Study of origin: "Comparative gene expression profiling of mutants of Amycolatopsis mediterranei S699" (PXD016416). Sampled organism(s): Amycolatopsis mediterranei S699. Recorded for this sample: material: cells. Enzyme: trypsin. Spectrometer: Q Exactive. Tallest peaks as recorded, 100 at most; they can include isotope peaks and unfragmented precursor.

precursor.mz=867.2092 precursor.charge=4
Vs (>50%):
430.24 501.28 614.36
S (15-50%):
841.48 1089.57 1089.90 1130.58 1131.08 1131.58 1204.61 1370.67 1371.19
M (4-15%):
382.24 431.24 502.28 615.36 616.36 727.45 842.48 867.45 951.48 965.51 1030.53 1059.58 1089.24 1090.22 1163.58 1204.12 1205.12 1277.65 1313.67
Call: SLGTNVGGVAHGVLTDRPGVLSGDFFANLLAPGTR - very likely, 90%
PTMs: none
Elemental formula: C153H245N45O47
Monoisotopic mass: 3464.8165 Da
Explained intensity: 72%
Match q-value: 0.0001
Taxon: Amycolatopsis mediterranei
Measured neutral mass: 3464.808 Da
Matched peaks: 430.24 y4; 501.28 y5; 614.36 y6; 727.45 y7; 841.48 y8; 1059.58 y10; 965.51 y29^3; 1089.24 y33^3; 1130.58 b24^2; 1204.12 b25^2; 1277.65 b26^2; 951.48 b29^3; 431.24 y4 13C; 502.28 y5 13C; 615.36 y6 13C; 616.36 y6 13C2; 1089.57 y33^3 13C; 1089.90 y33^3 13C2; 1204.61 b25^2 13C; 1205.12 b25^2 13C2